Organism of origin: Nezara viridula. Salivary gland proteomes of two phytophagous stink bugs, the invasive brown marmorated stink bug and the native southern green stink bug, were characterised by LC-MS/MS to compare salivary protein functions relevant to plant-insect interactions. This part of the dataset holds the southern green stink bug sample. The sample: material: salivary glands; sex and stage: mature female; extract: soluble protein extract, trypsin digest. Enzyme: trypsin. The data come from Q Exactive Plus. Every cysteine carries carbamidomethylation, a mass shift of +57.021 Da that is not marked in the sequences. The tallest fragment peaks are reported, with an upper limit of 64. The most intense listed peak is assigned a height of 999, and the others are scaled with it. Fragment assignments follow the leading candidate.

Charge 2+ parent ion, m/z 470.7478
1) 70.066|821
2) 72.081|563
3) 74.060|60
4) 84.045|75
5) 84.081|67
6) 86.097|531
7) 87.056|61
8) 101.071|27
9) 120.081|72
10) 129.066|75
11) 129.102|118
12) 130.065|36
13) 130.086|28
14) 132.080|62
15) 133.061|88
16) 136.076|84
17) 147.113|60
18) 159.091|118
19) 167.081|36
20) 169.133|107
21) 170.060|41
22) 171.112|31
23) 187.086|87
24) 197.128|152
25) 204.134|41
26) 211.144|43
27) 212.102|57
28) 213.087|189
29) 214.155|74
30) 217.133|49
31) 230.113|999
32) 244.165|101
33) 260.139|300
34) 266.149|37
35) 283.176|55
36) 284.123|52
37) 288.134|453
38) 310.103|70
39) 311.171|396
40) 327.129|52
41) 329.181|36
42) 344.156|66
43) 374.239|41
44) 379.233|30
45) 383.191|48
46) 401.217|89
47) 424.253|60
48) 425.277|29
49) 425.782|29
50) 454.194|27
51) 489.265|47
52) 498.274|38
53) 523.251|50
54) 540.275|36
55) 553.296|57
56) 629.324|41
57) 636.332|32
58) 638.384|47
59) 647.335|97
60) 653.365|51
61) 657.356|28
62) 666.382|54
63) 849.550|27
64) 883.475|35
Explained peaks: imm P 70.066 | imm V 72.081 | a1 74.060 | imm L/I 86.097 | imm N 87.056 | y1 133.061 | imm W 159.091 | internal-PV-CO 169.133 | internal-PV 197.128 | internal-LP 211.144 | y2-H2O 212.102 | y2-NH3 213.087 | y2 230.113 | a2 260.139 | b2 288.134 | internal-PVN 311.171 | y3-NH3 327.129 | y3 344.156 | b3 401.217 | internal-LPVN 424.253 | b4 498.274 | y5-NH3 523.251 | y5 540.275 | y6-NH3 636.332 | y6 653.365
Matches:
* TWLPVNPN, probability 99%
Calculated monoisotopic mass: 939.4814 Da; Matched intensity: 73%; Bonds covered: 6 of 7; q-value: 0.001; Observed mass: 939.481 Da; Peptide ends: one end was not made by the enzyme; Stretches of unproven order: T1-W2